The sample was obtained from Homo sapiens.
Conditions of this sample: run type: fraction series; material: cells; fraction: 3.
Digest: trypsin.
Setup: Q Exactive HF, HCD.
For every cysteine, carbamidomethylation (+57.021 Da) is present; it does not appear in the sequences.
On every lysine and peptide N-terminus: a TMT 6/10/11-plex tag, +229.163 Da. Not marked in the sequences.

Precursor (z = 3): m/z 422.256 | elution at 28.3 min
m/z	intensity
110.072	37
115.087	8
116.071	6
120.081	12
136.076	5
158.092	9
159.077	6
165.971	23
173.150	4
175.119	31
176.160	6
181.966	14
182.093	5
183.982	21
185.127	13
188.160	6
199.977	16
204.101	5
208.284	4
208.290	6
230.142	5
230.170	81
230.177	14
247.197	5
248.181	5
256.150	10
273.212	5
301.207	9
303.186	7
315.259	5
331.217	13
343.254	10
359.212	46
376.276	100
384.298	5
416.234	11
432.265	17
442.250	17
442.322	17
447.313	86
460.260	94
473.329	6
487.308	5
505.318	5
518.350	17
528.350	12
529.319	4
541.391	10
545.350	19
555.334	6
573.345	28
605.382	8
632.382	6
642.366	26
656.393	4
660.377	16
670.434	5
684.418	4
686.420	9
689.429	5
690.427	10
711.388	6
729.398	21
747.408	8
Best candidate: ETLSSAAK
How sure: very high
Could also be: none
Formula: C49[13C]8H99N11[15N]2O18
Monoisotopic mass: 1263.7440 Da
Bonds covered: 7 of 7
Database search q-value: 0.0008
Measured neutral mass: 1263.746 Da
Interpreted peaks:
| m/z | ion |
|---|---|
| 159.08 | SA internal |
| 230.17 | tag ion |
| 331.22 | a1 |
| 359.21 | b1 |
| 376.28 | y1 |
| 432.27 | a2 |
| 442.25 | b2-H2O |
| 447.31 | y2 |
| 460.26 | b2 |
| 518.35 | y3 |
| 545.35 | a3 |
| 555.33 | b3-H2O |
| 573.35 | b3 |
| 605.38 | y4 |
| 632.38 | a4 |
| 642.37 | b4-H2O |
| 660.38 | b4 |
| 729.40 | b5-H2O |
| 747.41 | b5 |